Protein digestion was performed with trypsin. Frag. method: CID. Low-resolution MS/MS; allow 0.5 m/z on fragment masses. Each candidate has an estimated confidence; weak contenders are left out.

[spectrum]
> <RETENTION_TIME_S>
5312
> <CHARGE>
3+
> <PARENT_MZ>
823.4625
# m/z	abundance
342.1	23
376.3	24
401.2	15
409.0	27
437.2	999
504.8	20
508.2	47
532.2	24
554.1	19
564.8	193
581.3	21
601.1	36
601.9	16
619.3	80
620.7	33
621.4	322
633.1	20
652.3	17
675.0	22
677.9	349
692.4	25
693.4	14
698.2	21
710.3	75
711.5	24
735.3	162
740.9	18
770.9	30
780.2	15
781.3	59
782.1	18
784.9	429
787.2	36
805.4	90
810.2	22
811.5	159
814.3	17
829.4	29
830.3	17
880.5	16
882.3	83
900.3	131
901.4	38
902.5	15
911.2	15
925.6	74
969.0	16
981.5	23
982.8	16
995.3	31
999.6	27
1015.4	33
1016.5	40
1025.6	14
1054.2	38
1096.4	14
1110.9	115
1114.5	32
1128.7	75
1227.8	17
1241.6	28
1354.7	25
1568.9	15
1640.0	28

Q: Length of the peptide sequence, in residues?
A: Number of residues: 21.

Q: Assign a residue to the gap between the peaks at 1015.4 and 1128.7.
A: The peaks are 113.3 apart, matching leucine or isoleucine (L/I) with residue mass 113.1.

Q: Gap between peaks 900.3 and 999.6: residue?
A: The match is valine (V): gap 99.3, residue mass 99.1.

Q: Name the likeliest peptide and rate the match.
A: [TMT6plex]-SENVQDLLLLDVAPLSLGLET (confidence 0.99)

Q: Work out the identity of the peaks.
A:
619.3,y6
829.4,y8 +PL
900.3,y9 +A
999.6,y10 +V
1114.5,y11 +D
787.2,b5
1015.4,b7 +DL
1128.7,b8 +L
564.8,b8^2
1241.6,b9 +L
621.4,b9^2
1354.7,b10 +L
677.9,b10^2
735.3,b11^2 +D
784.9,b12^2 +V
1640.0,b13 +A
925.6,b15^2 +PL
1054.2,b18^2 +SLG
1110.9,b19^2 +L
601.1,y6-H2O
882.3,y9-H2O
981.5,y10-H2O
811.5,b13-H2O^2
1016.5,b17-H2O^2
601.9,y6-H2O M+1
830.3,y8 M+1
901.4,y9 M+1

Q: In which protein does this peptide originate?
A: Heat shock 70 kDa protein 1A (HSPA1A, P0DMV8), residues 385 to 405.

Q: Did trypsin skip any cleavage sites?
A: Missed sites: 0.